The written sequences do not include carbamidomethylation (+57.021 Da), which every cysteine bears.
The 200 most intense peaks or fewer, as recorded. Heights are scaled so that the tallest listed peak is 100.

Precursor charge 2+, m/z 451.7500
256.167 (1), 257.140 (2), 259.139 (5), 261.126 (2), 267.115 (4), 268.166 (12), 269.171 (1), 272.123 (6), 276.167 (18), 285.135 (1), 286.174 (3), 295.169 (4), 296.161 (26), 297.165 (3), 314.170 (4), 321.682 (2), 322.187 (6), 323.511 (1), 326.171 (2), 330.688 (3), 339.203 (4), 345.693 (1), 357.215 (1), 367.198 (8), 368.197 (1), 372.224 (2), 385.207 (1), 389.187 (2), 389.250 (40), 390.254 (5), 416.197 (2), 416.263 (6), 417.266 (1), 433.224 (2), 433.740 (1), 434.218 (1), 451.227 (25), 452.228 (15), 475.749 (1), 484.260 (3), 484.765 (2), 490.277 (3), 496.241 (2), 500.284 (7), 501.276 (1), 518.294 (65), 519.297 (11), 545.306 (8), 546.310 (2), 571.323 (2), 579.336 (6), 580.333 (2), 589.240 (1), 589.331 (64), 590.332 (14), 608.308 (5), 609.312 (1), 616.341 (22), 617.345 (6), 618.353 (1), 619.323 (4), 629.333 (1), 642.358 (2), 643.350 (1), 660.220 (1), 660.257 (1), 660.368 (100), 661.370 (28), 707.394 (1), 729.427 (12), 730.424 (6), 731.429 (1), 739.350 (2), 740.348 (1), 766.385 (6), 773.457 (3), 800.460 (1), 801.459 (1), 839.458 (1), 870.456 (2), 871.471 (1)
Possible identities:
1. ELAAEITR [secure, 99%]
Modified residues: none
Elemental formula: C38H67N11O14
Monoisotopic mass: 901.4869 Da
Mass error: -1.6 ppm
Matched intensity: 68%
Cleavages seen: 6 of 7
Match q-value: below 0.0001
Measured neutral mass: 901.485 Da
Order not fixed by the main ion series: T7-R8
Identified fragments: internal LAA = 256.17 | y2-NH3 = 259.14 | internal AAE = 272.12 | y2 = 276.17 | a3 = 286.17 | y5++ = 295.17 | b3-H2O = 296.16 | b3-H2O M+1 = 297.17 | b3 = 314.17 | y6-H2O++ = 321.68 | y6++ = 330.69 | a4 = 357.22 | b4-H2O = 367.20 | y3-NH3 = 372.22 | b4 = 385.21 | y3 = 389.25 | y3 M+1 = 390.25 | b5-H2O = 496.24 | y4-H2O = 500.28 | y4 = 518.29 | y4 M+1 = 519.30 | y5-H2O = 571.32 | y5 = 589.33 | y5 M+1 = 590.33 | y6-H2O = 642.36 | y6 = 660.37 | y6 M+1 = 661.37 | y7 = 773.46

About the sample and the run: Derived from Myxococcus xanthus DK 1622. Sample details: strain: DK1622 background; material: cells. Proteins were subjected to digestion with trypsin. The fragmentation method was HCD, and the measurements were made on Orbitrap Exploris 480.